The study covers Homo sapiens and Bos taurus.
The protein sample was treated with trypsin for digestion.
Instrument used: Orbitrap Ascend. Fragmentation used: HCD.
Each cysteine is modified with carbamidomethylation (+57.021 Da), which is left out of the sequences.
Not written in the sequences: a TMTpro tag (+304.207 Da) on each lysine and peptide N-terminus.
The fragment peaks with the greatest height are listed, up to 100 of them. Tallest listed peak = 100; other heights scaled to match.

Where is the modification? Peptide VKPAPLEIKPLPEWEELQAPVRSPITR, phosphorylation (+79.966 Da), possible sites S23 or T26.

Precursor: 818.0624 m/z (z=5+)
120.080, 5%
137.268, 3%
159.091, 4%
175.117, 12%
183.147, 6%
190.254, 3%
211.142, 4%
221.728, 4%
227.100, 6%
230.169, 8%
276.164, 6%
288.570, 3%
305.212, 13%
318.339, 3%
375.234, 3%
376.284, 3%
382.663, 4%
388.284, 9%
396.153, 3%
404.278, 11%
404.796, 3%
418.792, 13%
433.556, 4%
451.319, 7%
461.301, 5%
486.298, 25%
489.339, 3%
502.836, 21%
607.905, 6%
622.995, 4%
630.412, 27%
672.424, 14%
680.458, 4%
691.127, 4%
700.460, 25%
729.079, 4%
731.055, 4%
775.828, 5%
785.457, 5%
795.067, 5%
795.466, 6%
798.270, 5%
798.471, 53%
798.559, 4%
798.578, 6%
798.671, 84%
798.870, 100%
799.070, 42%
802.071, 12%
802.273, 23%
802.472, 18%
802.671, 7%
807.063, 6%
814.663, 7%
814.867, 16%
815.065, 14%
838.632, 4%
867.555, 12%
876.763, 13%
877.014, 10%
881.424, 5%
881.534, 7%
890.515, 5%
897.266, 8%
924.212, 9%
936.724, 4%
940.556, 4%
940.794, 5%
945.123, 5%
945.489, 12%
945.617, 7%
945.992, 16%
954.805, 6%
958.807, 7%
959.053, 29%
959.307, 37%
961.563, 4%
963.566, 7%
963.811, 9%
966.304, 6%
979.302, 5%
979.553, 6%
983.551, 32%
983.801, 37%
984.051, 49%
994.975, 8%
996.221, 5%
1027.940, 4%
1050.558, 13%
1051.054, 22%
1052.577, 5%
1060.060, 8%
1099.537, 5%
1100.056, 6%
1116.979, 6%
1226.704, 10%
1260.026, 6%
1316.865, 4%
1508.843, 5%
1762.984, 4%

With the modification on S23 there is a fit to y_2 at 276.164 and y_4 at 486.298; with it on T26 there is not. VKPAPLEIKPLPEWEELQAPVRS(+79.97)PITR, modified at S23.

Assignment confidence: 0.99
Labelled peaks:
798.87 parent-H3PO4^5+ M+2
798.67 parent-H3PO4^5+ M+1
798.47 parent-H3PO4^5+
799.07 parent-H3PO4^5+ M+3
630.41 b_9^3+
486.30 y_4
700.46 b_11^3+
1051.05 y_18-H3PO4^2+ M+1
502.84 b_4^2+
814.87 parent-NH3^5+ M+1
945.99 y_16-H3PO4^2+ M+1
815.07 parent-NH3^5+ M+2
672.42 b_7^2+
418.79 b_2^2+
1050.56 y_18-H3PO4^2+
305.21 cleaved tag
945.49 y_16-H3PO4^2+
175.12 y_1
404.28 b_1
945.62 b_9^2+ M+1
814.66 parent-NH3^5+
276.16 y_2
607.91 b_6^2+
775.83 b_13^3+
881.42 y_14^2+
1099.54 y_18^2+
945.12 b_9^2+
159.09 imm(W)
1027.94 b_19^3+
961.56 b_17^3+
376.28 a_1